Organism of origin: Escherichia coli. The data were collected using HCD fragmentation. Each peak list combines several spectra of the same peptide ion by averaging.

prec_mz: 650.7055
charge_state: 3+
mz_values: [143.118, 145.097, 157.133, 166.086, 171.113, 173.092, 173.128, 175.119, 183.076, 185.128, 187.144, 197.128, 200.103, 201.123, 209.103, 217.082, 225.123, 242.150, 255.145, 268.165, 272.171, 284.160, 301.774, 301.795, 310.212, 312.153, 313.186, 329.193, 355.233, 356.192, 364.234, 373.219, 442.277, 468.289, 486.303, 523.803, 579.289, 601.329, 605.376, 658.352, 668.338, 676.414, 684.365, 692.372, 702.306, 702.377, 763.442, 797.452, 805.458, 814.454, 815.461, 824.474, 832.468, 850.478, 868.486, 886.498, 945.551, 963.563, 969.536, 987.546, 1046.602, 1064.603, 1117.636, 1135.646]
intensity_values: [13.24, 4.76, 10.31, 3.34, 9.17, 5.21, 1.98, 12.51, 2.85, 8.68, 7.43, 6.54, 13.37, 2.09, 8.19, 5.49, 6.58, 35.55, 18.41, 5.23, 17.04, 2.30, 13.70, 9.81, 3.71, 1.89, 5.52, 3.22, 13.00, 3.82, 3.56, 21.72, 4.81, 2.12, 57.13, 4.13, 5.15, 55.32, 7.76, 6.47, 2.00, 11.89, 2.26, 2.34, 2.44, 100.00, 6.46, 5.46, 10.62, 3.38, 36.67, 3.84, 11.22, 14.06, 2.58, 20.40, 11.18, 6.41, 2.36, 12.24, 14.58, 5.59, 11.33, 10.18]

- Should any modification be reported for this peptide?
  The answer is no.

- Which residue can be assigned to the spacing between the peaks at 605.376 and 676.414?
  That is a gap of 71.038, so it matches alanine (A) (residue mass 71.037).

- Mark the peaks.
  [(145.097, "int(TA-CO)"), (157.133, "int(AL-CO)"), (173.092, "int(TA)"), (173.128, "int(SL-CO)"), (175.119, "y1"), (185.128, "int(AL)"), (201.123, "int(SL)"), (209.103, "int(HA)"), (217.082, "int(TD)"), (225.123, "b2-NH3"), (242.150, "b2"), (255.145, "y2-NH3"), (272.171, "y2"), (355.233, "b3"), (356.192, "y3-NH3"), (364.234, "int(LIH)"), (373.219, "y3"), (468.289, "y4-H2O"), (486.303, "y4"), (523.803, "b10-H2O 2+"), (601.329, "y5"), (605.376, "b5"), (676.414, "b6"), (684.365, "y6-H2O"), (702.377, "y6"), (763.442, "b7"), (797.452, "y7-H2O"), (815.461, "y7"), (832.468, "b8-H2O"), (850.478, "b8"), (868.486, "y8-H2O"), (886.498, "y8"), (945.551, "b9-H2O"), (963.563, "b9"), (969.536, "y9-H2O"), (987.546, "y9"), (1046.602, "b10-H2O"), (1064.603, "b10"), (1117.636, "b11-H2O"), (1135.646, "b11")]

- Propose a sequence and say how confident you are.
  LQLIHASSLTALTDITPR
Certainty: 99%

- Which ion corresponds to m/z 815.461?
  The peak at m/z 815.461 is assigned to y7, which represents the last 7 residues (LTDITPR), charge 1+.